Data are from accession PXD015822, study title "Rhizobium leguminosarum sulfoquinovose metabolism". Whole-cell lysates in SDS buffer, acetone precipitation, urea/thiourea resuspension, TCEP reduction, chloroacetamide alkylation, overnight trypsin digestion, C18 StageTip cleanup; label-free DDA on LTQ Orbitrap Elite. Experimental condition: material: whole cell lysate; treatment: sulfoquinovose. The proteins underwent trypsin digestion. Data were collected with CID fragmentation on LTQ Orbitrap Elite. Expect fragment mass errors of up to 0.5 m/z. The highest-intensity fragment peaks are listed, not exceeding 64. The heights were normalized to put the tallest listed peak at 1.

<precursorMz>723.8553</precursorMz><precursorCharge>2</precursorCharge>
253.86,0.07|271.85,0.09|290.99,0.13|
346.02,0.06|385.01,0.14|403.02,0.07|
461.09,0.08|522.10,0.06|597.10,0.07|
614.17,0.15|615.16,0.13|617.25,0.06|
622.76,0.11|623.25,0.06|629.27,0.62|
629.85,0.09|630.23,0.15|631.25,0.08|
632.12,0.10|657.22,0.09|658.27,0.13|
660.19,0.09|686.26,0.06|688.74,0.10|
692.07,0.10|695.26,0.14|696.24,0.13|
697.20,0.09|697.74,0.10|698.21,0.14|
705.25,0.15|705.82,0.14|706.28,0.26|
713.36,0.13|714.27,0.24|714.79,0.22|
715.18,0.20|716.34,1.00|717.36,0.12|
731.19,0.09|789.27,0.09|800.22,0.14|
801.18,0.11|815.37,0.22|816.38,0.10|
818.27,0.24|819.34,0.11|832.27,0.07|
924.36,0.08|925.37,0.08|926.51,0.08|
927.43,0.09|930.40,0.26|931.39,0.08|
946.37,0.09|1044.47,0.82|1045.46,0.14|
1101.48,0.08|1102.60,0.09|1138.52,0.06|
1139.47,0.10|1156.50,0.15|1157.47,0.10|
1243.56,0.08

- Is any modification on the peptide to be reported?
  None to report.

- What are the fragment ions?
  716.34: y8, 1044.47: y11, 629.27: y7, 930.40: y10, 818.27: b8, 714.79: precursor-18^2, 815.37: y9, 1156.50: b12, 614.17: b6-18, 385.01: b4-18, 1045.46: y11+i, 800.22: b8-18, 290.99: y3, 717.36: y8+i, 622.76: y13^2, 819.34: b8+i, 816.38: y9+i, 632.12: b6, 1139.47: b12-17, 731.19: b7, 461.09: y5, 931.39: y10+i, 1243.56: b13, 403.02: b4, 1138.52: b12-18

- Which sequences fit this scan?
  DSSINDVSPAGLSGK
Confidence in the match: firm

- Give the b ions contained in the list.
  b4, b6, b7, b8, b12 and b13.

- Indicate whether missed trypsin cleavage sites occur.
  No missed cleavages.

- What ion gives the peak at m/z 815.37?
  The ion y9 accounts for m/z 815.37: the last 9 residues (VSPAGLSGK), charge 1+.